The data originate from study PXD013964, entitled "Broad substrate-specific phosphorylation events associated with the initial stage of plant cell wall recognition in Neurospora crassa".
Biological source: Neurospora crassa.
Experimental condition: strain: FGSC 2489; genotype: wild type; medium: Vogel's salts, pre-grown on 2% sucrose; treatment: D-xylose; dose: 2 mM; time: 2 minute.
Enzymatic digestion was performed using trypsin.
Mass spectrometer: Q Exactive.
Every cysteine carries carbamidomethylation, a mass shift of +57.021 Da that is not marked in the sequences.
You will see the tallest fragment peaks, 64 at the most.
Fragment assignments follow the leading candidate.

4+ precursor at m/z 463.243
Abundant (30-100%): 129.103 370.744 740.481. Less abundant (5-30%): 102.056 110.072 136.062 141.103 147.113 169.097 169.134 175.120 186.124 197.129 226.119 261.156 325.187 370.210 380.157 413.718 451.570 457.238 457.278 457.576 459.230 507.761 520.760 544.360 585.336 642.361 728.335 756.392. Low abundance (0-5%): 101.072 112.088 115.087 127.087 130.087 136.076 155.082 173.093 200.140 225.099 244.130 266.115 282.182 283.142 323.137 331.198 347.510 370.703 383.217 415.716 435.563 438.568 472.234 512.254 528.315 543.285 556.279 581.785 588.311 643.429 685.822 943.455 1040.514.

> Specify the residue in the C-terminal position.
Arginine (R)

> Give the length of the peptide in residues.
The peptide has 17 residues.

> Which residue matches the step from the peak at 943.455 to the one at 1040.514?
A difference of 97.059 is observed; it matches proline (P), residue mass 97.053.

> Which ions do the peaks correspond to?
* 175.120 = y1+
* 383.217 = y3+
* 512.254 = y4+
* 728.335 = y6+
* 943.455 = y8+
* 472.234 = y8++
* 1040.514 = y9+
* 520.760 = y9++
* 347.510 = y9+++
* 556.279 = y10++
* 200.140 = b2+
* 102.056 = imm E
* 110.072 = imm H
* 112.088 = imm R-NH3

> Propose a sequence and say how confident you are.
1) AKPAIEEAPSKSEEHAR (confident)

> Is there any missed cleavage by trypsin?
The peptide has 1, after K11.

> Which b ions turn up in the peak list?
b2.

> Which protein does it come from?
Pre-mRNA-splicing factor PRP46 (NCU02966, Q1K953), residues 103 to 119.